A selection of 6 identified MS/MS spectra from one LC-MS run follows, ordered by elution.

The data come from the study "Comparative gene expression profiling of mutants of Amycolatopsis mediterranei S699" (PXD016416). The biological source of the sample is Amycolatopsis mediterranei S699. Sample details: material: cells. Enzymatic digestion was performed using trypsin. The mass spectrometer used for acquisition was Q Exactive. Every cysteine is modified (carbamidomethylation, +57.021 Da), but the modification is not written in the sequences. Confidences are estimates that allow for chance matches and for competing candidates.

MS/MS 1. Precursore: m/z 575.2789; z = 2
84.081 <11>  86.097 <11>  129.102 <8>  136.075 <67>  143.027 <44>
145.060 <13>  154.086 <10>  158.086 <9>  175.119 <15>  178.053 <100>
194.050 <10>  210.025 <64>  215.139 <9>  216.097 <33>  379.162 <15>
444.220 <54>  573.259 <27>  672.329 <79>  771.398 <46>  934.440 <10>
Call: SGAYVVEPGDR
Estimated probability: 99%
Also possible: none close
Calculated monoisotopic mass: 1148.5462 Da | Bond coverage: 7 of 10 | Species: Amycolatopsis mediterranei
Fragment assignments: [(175.12, "y1 +R"), (444.22, "y4 +PGD"), (573.26, "y5 +E"), (672.33, "y6 +V"), (771.40, "y7 +V"), (145.06, "b2 +SG"), (216.10, "b3 +A"), (379.16, "b4 +Y"), (136.08, "immonium Y")]

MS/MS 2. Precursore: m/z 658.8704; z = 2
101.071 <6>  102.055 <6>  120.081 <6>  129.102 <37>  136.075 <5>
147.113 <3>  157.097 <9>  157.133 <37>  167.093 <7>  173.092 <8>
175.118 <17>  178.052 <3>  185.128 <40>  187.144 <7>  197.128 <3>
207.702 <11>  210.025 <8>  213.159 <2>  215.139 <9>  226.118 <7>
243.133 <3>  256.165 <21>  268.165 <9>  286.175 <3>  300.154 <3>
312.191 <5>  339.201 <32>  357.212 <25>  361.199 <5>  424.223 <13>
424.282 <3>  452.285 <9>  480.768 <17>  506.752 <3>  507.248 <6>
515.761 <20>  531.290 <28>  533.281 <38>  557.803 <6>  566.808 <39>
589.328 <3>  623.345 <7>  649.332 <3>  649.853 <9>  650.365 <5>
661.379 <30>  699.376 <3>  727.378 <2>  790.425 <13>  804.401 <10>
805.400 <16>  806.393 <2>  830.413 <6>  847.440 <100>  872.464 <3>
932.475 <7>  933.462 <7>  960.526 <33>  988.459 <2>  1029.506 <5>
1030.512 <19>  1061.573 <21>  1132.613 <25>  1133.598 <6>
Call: ALATIGEKPNFR
Estimated probability: 99%
Also possible: none close
Calculated monoisotopic mass: 1315.7248 Da | Bond coverage: 9 of 11 | Species: Amycolatopsis mediterranei
Fragment assignments: [(175.12, "y1 +R"), (533.28, "y4 +PNF"), (661.38, "y5 +K"), (790.43, "y6 +E"), (847.44, "y7 +G"), (424.22, "y7++"), (960.53, "y8 +I"), (480.77, "y8++"), (1061.57, "y9 +T"), (531.29, "y9++"), (1132.61, "y10 +A"), (566.81, "y10++"), (623.35, "y11++ +L"), (185.13, "b2 +AL"), (256.17, "b3 +A"), (357.21, "b4 +T"), (830.41, "y7-NH3"), (557.80, "y10-H2O++"), (339.20, "b4-H2O"), (452.29, "b5-H2O"), (157.13, "a2"), (173.09, "int AT"), (187.14, "int TI-CO"), (197.13, "int TI-H2O"), (215.14, "int TI"), (268.17, "int LAT-H2O"), (286.18, "int LAT"), (300.15, "int IGE"), (102.06, "immonium E"), (120.08, "immonium F")]

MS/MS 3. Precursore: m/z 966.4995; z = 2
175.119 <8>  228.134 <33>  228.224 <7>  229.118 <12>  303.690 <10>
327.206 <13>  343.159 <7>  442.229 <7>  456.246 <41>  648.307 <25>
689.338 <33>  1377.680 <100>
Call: INVEVPFDELKPNFDR
Estimated probability: 90%
Also possible: none close
Calculated monoisotopic mass: 1930.9789 Da | Bond coverage: 6 of 15 | Species: Amycolatopsis mediterranei
Fragment assignments: [(175.12, "y1 +R"), (648.31, "y5"), (1377.68, "y11"), (689.34, "y11++"), (228.13, "b2 +IN"), (327.21, "b3 +V"), (456.25, "b4 +E"), (229.12, "int VE"), (343.16, "int NVE"), (442.23, "int NVEV")]

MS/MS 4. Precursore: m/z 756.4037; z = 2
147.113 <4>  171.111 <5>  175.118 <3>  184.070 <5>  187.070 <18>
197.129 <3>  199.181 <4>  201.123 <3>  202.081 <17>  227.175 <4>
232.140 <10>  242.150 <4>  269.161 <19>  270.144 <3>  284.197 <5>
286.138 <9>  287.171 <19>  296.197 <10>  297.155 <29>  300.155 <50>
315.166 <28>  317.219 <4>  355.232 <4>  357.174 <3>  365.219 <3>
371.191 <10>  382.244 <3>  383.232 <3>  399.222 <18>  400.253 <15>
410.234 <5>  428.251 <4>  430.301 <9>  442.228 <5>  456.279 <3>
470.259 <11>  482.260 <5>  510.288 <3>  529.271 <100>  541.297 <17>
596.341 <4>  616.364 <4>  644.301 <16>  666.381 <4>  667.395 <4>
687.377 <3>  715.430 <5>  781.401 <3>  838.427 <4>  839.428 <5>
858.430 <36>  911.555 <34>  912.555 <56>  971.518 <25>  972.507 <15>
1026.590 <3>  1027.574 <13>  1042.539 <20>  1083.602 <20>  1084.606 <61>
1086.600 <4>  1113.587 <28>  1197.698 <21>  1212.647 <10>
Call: DALVAAITLDPAEGR
Estimated probability: 99%
Also possible: none close
Calculated monoisotopic mass: 1510.7991 Da | Bond coverage: 10 of 14 | Species: Amycolatopsis mediterranei
Fragment assignments: [(175.12, "y1 +R"), (232.14, "y2 +G"), (529.27, "y5 +PAE"), (644.30, "y6 +D"), (858.43, "y8 +TL"), (971.52, "y9 +I"), (1042.54, "y10 +A"), (1113.59, "y11 +A"), (1212.65, "y12 +V"), (187.07, "b2 +DA"), (300.16, "b3 +L"), (399.22, "b4 +V"), (470.26, "b5 +A"), (541.30, "b6 +A"), (171.11, "int VA"), (242.15, "int VAA"), (284.20, "int ALV"), (355.23, "int ALVA")]
Another precursor seems to contribute: GGSLLGDPVVADLAVK (2+), giving y1 147.11, b3 202.08, b4 315.17, y3 317.22, b5 428.25, y4 430.30, y6 616.36, y7 715.43, y9 911.56, y11 1083.60

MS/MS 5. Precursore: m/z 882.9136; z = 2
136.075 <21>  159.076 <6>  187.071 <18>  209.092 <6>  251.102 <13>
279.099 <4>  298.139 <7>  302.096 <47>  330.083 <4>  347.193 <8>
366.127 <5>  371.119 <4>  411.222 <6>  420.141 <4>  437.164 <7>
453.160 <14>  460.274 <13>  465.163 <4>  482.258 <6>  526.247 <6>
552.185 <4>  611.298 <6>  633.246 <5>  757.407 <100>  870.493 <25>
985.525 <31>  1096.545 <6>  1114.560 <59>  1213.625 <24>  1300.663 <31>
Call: GEDYSVEDIPAELAEK
Estimated probability: 99%
Also possible: none close
Calculated monoisotopic mass: 1763.8101 Da | Bond coverage: 10 of 15 | Species: Amycolatopsis mediterranei
Fragment assignments: [(347.19, "y3 +AEK"), (460.27, "y4 +L"), (757.41, "y7 +PAE"), (870.49, "y8 +I"), (985.53, "y9 +D"), (1114.56, "y10 +E"), (1213.63, "y11 +V"), (1300.66, "y12 +S"), (187.07, "b2 +GE"), (302.10, "b3 +D"), (465.16, "b4 +Y"), (552.19, "b5 +S"), (1096.55, "y10-H2O"), (633.25, "b6-H2O"), (159.08, "a2"), (437.16, "a4"), (251.10, "int YS"), (279.10, "int DY"), (298.14, "int PAE"), (366.13, "int DYS"), (411.22, "int IPAE"), (482.26, "int PAELA"), (611.30, "int PAELAE"), (136.08, "immonium Y")]

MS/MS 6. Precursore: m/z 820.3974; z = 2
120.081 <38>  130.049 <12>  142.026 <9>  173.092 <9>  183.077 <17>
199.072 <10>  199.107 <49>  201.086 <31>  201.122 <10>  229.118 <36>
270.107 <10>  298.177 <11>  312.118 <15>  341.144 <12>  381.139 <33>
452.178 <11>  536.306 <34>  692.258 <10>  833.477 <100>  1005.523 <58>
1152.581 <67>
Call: EAESAFGDPTVFLEK
Estimated probability: 90%
Also possible: none close
Calculated monoisotopic mass: 1638.7777 Da | Bond coverage: 5 of 14 | Species: Amycolatopsis mediterranei
Fragment assignments: [(536.31, "y4"), (833.48, "y7 +PTV"), (1005.52, "y9 +GD"), (1152.58, "y10 +F"), (201.09, "b2 +EA"), (183.08, "b2-H2O"), (312.12, "b3-H2O"), (173.09, "a2"), (199.11, "int PT"), (201.12, "int TV"), (270.11, "int GDP"), (298.18, "int PTV"), (120.08, "immonium F")]